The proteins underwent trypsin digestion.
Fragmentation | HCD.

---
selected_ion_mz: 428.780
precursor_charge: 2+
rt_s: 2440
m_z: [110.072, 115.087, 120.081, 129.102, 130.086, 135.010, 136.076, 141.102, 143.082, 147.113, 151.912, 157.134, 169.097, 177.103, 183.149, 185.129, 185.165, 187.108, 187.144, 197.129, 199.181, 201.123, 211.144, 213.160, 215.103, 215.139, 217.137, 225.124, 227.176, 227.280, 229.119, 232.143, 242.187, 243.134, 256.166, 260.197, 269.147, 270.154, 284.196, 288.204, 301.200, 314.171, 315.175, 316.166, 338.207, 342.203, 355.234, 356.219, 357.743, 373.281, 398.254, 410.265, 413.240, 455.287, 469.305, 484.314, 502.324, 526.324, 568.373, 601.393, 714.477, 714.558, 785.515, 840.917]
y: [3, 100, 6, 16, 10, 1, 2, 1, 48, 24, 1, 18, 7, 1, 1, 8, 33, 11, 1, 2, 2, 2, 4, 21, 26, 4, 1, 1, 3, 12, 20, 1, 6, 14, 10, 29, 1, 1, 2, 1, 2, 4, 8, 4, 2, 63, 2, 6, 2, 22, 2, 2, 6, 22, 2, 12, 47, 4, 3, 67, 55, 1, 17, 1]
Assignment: AALVELLK (0.99)
Mods: none | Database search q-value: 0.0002 | Precursor neutral mass: 855.545 Da | Termini: one end was not made by the enzyme | Order not fixed by the main ion series: none
Labelled peaks: y1 147.113; y2 260.197; y3 373.281; y4 502.324; y5 601.393; y5++ 301.200; y6 714.477; y6++ 357.743; y7 785.515; b2 143.082; b3 256.166; b4 355.234; y1-H2O 129.102; y1-NH3 130.086; y2-H2O 242.187; y4-H2O 484.314; a2 115.087; int. AL-CO 157.134; int. AL 185.129; int. LV-CO 185.165; int. LL-CO 199.181; int. VE-CO 201.123; int. LV 213.160; int. EL-CO 215.139; int. EL-H2O 225.124; int. LL 227.176; int. VE 229.119; int. EL 243.134; int. ALV 284.196; int. ELL-H2O 338.207; int. LVE 342.203; int. ELL 356.219; int. ALVE 413.240; int. LVEL 455.287